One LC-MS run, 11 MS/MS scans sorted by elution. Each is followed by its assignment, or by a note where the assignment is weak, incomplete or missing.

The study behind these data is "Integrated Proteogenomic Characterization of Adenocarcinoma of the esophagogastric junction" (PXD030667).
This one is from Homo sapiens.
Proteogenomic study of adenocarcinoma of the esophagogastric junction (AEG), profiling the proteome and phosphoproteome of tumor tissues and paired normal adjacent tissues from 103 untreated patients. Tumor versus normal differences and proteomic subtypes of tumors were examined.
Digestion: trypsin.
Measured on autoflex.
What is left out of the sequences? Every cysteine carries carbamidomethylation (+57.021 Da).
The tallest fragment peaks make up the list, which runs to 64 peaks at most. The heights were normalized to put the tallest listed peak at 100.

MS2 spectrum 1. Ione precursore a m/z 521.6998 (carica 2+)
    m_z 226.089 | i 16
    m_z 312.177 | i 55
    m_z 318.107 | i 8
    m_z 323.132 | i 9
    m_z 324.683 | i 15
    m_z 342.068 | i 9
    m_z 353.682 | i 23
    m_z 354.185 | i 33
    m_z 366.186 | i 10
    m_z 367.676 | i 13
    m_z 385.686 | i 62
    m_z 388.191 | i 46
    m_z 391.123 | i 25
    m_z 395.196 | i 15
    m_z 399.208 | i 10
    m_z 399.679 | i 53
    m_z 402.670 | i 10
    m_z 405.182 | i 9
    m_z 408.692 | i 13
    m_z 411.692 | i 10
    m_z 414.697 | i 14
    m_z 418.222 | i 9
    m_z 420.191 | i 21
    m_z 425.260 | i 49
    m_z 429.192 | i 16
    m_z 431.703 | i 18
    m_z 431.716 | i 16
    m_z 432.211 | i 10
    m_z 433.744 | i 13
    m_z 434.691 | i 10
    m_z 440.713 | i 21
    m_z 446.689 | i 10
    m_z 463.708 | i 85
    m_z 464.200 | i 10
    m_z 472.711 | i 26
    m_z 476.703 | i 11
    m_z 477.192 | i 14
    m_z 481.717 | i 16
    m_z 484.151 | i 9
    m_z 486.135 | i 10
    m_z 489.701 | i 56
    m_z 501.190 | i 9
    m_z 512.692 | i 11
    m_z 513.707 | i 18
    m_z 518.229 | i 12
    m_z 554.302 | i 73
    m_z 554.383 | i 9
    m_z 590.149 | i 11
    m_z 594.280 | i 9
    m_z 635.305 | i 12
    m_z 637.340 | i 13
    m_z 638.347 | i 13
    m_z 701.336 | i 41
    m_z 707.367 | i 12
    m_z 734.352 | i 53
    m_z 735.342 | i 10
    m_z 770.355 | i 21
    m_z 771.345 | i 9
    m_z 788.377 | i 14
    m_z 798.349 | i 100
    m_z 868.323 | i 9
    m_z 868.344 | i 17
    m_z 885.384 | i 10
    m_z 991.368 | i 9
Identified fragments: y2 (312.177), y3 (425.260), y4 (554.302), y5 (701.336), b3 (342.068), y5-CH4SO (637.340), y6-H3PO4 (770.355), y6-H3PO4++ (385.686), b4-H3PO4 (391.123), precursor-H3PO4++ (472.711), precursor-CH4SO++ (489.701), precursor-H2O++ (512.692)
Leading candidate: SSS[Phospho]M[Oxidation]ELHR
Match probability: 85%
Also possible: SS[Phospho]SM[Oxidation]ELHR (prob. 10%)
Modified residues: phosphorylation on S3 and oxidation on M4
Calculated monoisotopic mass: 1041.3951 Da
Residues whose order the peaks leave open: S1-S3, H7-R8

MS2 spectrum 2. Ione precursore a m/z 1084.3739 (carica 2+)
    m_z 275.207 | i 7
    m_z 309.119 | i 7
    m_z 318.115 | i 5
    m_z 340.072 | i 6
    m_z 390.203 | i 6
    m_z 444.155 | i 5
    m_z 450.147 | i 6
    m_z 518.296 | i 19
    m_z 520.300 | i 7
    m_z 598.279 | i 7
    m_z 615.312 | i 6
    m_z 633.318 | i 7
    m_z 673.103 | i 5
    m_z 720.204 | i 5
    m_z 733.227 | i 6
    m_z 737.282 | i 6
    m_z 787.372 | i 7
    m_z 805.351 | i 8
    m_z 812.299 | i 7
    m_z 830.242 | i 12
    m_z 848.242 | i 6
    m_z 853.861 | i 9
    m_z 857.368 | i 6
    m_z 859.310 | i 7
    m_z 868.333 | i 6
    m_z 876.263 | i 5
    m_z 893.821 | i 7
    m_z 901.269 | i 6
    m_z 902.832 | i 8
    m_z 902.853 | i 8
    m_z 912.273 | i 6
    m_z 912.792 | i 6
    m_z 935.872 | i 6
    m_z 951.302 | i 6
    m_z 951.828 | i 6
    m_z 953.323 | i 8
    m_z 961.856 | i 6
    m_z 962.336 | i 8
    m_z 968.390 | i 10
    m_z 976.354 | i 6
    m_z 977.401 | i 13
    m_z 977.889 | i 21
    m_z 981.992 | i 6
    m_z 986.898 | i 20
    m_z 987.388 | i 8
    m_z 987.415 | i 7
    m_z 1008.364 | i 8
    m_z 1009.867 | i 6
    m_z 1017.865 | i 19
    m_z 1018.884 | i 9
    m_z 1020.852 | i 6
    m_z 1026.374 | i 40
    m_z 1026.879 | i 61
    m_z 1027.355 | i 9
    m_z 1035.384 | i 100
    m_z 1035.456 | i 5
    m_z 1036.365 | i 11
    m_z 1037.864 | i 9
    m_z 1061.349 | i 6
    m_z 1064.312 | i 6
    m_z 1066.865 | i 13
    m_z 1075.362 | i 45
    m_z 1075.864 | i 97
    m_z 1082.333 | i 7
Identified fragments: y3 (390.203), y4 (518.296), y5 (633.318), b6 (733.227), b7 (848.242), b9 (1082.333), y5-H2O (615.312), y7-H2O (787.372), y15-NH3++ (859.310), b7-H2O (830.242), b8-H2O (901.269), b17-H3PO4++ (962.336), precursor-H3PO4++ (1035.384), precursor-H2O++ (1075.362), precursor-NH3++ (1075.864)
Leading candidate: EHS[Phospho]PDSDAYNS[Phospho]GDDKNEK
Match probability: 60%
Also possible: EHS[Phospho]PDSDAY[Phospho]NSGDDKNEK (prob. 20%); something unlisted (prob. 20%)

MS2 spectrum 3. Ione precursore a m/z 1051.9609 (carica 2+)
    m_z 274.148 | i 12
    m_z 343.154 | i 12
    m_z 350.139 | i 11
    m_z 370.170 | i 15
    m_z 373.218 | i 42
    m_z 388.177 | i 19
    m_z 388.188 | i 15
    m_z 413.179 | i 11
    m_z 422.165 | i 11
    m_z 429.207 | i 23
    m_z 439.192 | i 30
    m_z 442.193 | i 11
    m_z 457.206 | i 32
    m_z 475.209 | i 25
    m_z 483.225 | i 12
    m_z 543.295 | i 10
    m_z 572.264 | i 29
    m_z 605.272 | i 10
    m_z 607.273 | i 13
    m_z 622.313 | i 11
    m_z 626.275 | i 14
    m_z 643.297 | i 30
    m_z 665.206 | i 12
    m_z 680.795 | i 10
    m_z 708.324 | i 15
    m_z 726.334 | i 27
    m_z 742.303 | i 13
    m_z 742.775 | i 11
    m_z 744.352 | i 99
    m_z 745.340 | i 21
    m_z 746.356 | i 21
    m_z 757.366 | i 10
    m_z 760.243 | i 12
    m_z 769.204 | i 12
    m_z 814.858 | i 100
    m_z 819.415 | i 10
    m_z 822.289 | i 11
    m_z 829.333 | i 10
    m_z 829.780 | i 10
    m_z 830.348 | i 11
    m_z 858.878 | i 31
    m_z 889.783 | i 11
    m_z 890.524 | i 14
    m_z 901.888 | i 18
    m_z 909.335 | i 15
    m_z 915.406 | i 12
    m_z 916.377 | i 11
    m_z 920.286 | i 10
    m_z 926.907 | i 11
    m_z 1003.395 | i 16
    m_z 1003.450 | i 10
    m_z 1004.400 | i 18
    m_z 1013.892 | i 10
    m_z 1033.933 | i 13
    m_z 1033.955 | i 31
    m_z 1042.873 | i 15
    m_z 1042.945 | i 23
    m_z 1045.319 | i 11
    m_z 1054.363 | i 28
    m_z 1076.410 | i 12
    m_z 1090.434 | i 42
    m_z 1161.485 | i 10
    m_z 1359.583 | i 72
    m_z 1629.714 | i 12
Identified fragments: y3 (373.218), y6 (742.303), y7 (829.333), y8 (916.377), y9 (1003.395), y10 (1090.434), y11 (1161.485), y13 (1359.583), y16++ (814.858), y18++ (901.888), b4 (388.177), b5 (475.209), b6 (572.264), b7 (643.297), b8 (744.352), b4-H2O (370.170), b5-H2O (457.206), b7-NH3 (626.275), b8-H2O (726.334), precursor-H2O++ (1042.945), y9 13C (1004.400)
Leading candidate: SNVSSPATPTASSSSSTT[Phospho]PTR
Match probability: 70%
Also possible: SNVSSPATPTASSSSS[Phospho]TTPTR (prob. 15%); SNVSSPATPTASSSSST[Phospho]TPTR (prob. 5%)

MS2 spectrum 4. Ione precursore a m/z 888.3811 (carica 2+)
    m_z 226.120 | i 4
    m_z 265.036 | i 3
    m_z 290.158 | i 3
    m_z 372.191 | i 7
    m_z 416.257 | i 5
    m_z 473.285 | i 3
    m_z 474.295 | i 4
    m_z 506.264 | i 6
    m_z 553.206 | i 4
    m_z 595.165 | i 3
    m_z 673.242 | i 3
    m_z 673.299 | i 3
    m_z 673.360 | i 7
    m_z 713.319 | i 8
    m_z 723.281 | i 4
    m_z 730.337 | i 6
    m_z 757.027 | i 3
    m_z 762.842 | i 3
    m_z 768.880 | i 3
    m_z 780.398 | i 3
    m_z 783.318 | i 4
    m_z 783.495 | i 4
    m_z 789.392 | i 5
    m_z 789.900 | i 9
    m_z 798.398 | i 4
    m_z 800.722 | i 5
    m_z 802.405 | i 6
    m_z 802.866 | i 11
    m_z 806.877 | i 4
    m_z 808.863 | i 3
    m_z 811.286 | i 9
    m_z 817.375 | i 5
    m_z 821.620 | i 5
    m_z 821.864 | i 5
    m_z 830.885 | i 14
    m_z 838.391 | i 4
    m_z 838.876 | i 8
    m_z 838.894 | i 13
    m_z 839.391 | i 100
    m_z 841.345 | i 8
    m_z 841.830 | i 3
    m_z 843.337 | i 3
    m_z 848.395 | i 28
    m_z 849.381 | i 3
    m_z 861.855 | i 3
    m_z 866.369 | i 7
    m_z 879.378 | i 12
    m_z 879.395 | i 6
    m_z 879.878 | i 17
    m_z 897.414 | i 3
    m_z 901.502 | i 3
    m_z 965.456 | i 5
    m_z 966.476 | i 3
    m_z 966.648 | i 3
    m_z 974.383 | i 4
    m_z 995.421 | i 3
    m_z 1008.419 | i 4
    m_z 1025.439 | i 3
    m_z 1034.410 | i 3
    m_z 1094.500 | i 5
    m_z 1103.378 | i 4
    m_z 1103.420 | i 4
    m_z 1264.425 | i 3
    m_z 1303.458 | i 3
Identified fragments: y3 (416.257), y4 (473.285), y6 (673.360), y7 (802.405), y8 (965.456), y9 (1094.500), b4 (553.206), b6 (811.286), b8 (1103.420), b10 (1303.458), b6-H3PO4 (713.319), precursor-H3PO4++ (839.391), precursor-H2O++ (879.378), precursor-NH3++ (879.878)
Leading candidate: TQRS[Phospho]EEYEAEGQLR
Match probability: 75%
Also possible: T[Phospho]QRSEEYEAEGQLR (prob. 25%)

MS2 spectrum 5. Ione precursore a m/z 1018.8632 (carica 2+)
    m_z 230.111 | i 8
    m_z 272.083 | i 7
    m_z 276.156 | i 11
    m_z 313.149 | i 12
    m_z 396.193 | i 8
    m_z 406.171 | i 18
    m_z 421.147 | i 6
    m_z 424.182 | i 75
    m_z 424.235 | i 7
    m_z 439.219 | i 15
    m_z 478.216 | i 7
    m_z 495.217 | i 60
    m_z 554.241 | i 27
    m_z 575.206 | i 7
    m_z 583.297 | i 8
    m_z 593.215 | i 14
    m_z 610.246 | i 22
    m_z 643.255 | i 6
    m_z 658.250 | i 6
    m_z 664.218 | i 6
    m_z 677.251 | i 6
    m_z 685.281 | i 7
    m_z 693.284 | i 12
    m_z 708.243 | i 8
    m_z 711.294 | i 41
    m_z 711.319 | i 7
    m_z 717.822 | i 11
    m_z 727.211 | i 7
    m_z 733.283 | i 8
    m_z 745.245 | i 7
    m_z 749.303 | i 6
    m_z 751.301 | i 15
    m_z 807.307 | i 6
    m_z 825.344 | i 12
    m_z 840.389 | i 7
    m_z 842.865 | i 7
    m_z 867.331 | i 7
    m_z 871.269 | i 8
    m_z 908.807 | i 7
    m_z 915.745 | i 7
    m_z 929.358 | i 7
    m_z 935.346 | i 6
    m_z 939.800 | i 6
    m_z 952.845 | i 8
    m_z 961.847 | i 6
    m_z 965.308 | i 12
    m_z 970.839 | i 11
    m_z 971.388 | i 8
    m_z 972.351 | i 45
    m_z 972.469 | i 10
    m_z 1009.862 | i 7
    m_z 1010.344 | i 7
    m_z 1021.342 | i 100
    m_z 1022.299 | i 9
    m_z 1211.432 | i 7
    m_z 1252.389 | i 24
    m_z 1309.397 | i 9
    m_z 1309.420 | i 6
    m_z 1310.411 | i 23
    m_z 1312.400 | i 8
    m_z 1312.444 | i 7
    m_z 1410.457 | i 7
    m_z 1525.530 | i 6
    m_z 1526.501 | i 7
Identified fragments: y2 (276.156), y3 (439.219), y4 (554.241), y7 (965.308), y10 (1252.389), y11 (1309.420), y12 (1410.457), b3 (313.149), y7-H3PO4 (867.331), y11-H3PO4 (1211.432), b4-NH3 (424.182), b5-NH3 (495.217), b6-NH3 (610.246), b7-NH3 (711.294), b9-NH3 (825.344), precursor-H2O++ (1009.862), precursor-NH3++ (1010.344)
Leading candidate: QPSQADTGGDDS[Phospho]DEDYEK
Match probability: 90%
Modified residues: phosphorylation on S12
Calculated monoisotopic mass: 2035.7168 Da
Residues whose order the peaks leave open: Q1-S3, Q4-D6, G9-D11, S12-E14, E17-K18

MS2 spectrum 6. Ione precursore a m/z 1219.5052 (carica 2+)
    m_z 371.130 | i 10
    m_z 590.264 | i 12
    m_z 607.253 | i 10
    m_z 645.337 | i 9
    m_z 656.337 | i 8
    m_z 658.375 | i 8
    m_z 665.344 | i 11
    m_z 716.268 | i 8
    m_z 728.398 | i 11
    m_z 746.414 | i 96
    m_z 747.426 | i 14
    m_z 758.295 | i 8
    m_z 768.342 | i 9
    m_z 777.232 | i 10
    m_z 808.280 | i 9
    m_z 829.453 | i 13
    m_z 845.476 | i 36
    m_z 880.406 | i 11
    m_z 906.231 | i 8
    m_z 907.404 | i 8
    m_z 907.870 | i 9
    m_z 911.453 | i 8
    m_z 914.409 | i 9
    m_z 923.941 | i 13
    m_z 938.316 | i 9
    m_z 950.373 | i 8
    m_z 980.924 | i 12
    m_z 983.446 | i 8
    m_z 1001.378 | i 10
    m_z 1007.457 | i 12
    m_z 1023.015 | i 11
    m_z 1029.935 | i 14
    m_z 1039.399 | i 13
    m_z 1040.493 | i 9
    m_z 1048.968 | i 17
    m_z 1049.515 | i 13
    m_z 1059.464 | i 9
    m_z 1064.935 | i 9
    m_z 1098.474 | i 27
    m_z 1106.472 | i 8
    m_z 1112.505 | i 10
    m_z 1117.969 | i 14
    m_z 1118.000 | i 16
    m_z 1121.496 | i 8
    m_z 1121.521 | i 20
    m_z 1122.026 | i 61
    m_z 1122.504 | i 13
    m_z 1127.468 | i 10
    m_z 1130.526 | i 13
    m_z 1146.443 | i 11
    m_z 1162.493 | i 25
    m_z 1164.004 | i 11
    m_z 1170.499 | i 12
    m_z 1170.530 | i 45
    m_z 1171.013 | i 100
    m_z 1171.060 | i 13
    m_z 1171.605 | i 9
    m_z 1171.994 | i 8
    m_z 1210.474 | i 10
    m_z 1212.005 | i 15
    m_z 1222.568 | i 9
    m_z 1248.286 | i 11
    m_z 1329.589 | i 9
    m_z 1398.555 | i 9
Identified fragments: y7 (746.414), y8 (845.476), y18++ (1029.935), b20++ (1146.443), y7-H2O (728.398), y16-NH3++ (880.406), y18-H3PO4++ (980.924), b7-H3PO4 (808.280), precursor-H3PO4++ (1170.530)
Leading candidate: VLS[Phospho]DS[Phospho]EDEEKDADVPGTSTRK
Match probability: 90%
Modified residues: phosphorylation on S3 and phosphorylation on S5
Calculated monoisotopic mass: 2436.9935 Da
Residues whose order the peaks leave open: V1-S3, D4-D13, P15-R20

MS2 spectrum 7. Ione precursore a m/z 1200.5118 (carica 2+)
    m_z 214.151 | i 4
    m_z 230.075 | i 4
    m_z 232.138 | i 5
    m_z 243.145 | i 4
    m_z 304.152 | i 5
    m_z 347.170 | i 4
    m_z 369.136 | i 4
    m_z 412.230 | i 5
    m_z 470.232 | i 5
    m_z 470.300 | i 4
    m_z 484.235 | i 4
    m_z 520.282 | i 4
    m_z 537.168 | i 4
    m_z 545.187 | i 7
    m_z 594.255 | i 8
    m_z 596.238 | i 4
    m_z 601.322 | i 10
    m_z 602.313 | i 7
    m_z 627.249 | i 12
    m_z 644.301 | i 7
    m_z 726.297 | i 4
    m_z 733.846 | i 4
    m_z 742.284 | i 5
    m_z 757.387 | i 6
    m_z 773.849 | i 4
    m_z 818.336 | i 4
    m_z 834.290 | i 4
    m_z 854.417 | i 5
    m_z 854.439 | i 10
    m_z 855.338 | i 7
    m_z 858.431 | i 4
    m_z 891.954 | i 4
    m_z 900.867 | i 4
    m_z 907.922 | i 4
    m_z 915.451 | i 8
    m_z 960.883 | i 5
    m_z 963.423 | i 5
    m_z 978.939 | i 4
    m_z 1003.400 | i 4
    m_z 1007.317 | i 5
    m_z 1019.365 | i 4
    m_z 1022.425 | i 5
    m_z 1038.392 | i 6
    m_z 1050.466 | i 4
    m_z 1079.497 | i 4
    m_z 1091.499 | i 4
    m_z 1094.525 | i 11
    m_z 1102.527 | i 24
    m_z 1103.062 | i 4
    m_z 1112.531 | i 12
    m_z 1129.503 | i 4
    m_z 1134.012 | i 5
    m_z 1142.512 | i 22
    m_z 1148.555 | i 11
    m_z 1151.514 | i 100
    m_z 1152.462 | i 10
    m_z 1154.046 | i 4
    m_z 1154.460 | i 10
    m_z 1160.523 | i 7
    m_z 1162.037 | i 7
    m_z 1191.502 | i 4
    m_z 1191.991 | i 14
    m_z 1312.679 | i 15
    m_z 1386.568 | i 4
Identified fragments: y2 (232.138), y3 (347.170), y5 (627.249), y6 (742.284), y10 (1154.460), b7 (854.439), y6-H3PO4 (644.301), y7-H3PO4 (757.387), y16-H3PO4++ (907.922), b10-H3PO4 (1148.555), precursor-H3PO4++ (1151.514), precursor-H2O++ (1191.502), precursor-NH3++ (1191.991)
Leading candidate: TEQELPRPQS[Phospho]PSDLDS[Phospho]LDGR
Match probability: 85%
Also possible: something unlisted (prob. 15%)
Modified residues: phosphorylation on S10 and phosphorylation on S16
Calculated monoisotopic mass: 2399.0043 Da
Residues whose order the peaks leave open: T1-R7, P8-S10, P11-L14, S16-L17, G19-R20

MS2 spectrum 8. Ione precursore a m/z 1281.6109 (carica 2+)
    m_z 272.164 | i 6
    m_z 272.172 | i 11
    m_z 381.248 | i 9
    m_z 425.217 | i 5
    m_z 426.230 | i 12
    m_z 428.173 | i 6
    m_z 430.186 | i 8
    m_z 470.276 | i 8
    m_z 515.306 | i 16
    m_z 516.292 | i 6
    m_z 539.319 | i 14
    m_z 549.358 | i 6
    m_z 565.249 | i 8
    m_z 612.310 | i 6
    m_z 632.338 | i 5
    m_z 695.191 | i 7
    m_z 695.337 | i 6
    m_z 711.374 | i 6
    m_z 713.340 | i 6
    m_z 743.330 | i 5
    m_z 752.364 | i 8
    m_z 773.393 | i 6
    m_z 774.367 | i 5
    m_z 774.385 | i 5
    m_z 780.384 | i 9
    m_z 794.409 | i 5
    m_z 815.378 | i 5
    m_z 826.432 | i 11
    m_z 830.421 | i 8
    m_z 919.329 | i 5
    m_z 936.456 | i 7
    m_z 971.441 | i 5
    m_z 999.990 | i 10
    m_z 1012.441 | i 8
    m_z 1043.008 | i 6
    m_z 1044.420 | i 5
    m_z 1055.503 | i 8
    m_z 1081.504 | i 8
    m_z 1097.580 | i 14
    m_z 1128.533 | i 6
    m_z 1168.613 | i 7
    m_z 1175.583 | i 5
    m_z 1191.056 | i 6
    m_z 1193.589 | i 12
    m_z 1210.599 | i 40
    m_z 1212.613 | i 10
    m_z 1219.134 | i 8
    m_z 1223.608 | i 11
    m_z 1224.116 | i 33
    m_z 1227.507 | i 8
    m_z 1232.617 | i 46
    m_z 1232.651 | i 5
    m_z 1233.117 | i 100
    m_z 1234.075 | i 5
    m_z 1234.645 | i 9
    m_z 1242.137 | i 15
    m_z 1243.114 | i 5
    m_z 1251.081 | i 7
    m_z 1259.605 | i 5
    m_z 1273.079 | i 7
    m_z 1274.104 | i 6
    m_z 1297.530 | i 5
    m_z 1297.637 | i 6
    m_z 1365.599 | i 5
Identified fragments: y2 (272.172), y4 (515.306), y6 (773.393), y11 (1297.530), y19++ (1012.441), b4 (381.248), b6 (539.319), b9 (826.432), b12 (1097.580), b13 (1168.613), y10-H3PO4 (1128.533), precursor-H3PO4++ (1232.617), precursor-NH3++ (1273.079), precursor-H3PO4++ 13C (1233.117)
Leading candidate: LGPLSAEGTTGLAPAGQTS[Phospho]EESRPR
Match probability: 70%
Also possible: LGPLSAEGTTGLAPAGQT[Phospho]SEESRPR (prob. 15%)

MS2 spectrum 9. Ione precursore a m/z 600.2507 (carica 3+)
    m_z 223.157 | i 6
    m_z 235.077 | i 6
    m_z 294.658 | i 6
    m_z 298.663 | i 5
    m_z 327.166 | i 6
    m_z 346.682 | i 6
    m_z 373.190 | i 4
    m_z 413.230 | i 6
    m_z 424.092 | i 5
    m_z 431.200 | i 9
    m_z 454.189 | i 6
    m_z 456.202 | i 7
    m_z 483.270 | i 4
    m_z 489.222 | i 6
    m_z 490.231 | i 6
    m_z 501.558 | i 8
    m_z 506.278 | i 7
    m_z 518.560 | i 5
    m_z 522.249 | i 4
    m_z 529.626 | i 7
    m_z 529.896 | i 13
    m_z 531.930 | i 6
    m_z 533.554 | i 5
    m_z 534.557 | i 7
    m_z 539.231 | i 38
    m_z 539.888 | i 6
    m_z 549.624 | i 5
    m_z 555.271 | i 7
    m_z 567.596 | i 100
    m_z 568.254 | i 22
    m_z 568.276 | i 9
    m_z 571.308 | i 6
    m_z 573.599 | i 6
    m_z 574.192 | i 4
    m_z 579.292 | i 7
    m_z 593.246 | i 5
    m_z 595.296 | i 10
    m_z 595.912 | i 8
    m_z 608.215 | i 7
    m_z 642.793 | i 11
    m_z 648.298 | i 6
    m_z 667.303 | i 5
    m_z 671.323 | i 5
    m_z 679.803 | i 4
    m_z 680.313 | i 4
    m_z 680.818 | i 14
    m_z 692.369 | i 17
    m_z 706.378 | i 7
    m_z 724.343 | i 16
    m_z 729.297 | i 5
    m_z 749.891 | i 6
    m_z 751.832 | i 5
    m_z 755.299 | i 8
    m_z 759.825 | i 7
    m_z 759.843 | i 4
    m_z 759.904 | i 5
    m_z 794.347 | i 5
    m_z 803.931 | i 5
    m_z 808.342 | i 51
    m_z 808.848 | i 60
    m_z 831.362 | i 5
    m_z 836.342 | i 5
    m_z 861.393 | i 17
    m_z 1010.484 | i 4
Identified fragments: y4 (595.296), y5 (724.343), y6 (861.393), y6++ (431.200), y11++ (759.843), y12-H3PO4++ (794.347), b8-H3PO4++ (489.222), precursor-H3PO4+++ (567.596)
Leading candidate: LS[Phospho]CNHVFHEFCIR
Match probability: 90%
Modified residues: phosphorylation on S2
Calculated monoisotopic mass: 1797.7480 Da
Residues whose order the peaks leave open: L1-S2, C3-F7, F10-R13

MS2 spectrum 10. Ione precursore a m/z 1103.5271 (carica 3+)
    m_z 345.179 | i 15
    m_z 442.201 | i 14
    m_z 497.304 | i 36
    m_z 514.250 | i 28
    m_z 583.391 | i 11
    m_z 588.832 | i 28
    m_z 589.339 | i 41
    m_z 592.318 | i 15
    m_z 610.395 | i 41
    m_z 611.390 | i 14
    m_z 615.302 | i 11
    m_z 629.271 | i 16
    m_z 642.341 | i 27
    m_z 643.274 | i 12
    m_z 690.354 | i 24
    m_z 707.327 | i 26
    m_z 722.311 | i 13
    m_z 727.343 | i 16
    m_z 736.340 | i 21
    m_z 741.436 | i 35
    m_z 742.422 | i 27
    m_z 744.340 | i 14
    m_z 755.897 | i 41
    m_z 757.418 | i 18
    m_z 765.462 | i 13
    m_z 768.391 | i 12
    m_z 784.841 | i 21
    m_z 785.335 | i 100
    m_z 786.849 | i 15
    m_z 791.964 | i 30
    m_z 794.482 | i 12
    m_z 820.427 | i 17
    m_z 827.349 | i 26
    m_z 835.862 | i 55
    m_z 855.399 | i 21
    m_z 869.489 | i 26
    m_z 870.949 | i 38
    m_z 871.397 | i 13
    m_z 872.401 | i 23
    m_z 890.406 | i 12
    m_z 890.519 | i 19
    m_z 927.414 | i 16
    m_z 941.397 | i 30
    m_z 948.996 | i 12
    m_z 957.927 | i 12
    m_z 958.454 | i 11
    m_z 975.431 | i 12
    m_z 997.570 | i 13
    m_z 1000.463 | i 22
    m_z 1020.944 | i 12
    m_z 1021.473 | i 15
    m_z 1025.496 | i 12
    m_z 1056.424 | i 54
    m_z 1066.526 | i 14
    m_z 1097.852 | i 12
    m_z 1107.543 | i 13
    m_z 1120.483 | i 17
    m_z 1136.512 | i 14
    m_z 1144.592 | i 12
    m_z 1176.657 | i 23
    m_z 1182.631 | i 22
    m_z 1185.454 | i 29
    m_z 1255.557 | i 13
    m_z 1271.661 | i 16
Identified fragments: y5 (643.274), y7 (827.349), y9 (941.397), y15++ (784.841), b5 (497.304), b6 (610.395), b7 (741.436), b8 (869.489), b11 (1182.631), y3-H3PO4 (345.179), y22-H3PO4++ (1107.543), precursor-NH3+++ (1097.852), internal QQNA (442.201), internal PSSLE (514.250)
Leading candidate: LAALQLMQQNASQLETPSSLENGGPSSLES[Phospho]K
Match probability: 45%
Also possible: LAALQLMQQNASQLETPSSLENGGPSS[Phospho]LESK (prob. 35%); LAALQLMQQNASQLETPSSLENGGPS[Phospho]SLESK (prob. 10%)

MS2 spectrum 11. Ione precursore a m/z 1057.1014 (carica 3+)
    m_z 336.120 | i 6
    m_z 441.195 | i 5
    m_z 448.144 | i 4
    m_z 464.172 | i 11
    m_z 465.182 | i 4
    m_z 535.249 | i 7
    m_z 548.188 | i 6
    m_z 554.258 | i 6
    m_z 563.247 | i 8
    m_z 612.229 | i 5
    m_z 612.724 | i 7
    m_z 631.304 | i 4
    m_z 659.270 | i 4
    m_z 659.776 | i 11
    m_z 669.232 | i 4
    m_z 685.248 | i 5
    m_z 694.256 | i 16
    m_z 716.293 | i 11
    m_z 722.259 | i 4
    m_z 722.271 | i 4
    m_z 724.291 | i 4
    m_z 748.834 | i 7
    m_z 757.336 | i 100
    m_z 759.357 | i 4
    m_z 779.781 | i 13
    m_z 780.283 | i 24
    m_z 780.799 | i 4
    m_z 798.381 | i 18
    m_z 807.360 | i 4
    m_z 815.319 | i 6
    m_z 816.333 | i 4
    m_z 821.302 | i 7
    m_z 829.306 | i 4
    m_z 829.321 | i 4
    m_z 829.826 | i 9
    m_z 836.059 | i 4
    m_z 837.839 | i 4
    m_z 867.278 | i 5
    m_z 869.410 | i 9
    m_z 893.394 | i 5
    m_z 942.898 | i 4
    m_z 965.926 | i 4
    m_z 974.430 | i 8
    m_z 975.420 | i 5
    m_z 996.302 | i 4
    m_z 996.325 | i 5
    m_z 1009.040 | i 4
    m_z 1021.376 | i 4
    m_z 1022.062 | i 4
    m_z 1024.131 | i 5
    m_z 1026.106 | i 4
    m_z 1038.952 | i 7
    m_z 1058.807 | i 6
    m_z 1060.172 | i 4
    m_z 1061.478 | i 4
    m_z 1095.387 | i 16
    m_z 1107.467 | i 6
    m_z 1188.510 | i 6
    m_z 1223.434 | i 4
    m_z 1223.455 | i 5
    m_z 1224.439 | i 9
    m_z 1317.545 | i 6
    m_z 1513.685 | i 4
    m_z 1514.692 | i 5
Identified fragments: y4 (554.258), y6 (798.381), y7 (869.410), b8 (867.278), b9 (996.325), b10 (1095.387), b11 (1223.455)
Leading candidate: S[Phospho]PVDESGDEVQYGDVPVENGM[Oxidation]APFFEMK
Match probability: 75%
Also possible: SPVDES[Phospho]GDEVQYGDVPVENGM[Oxidation]APFFEMK (prob. 15%)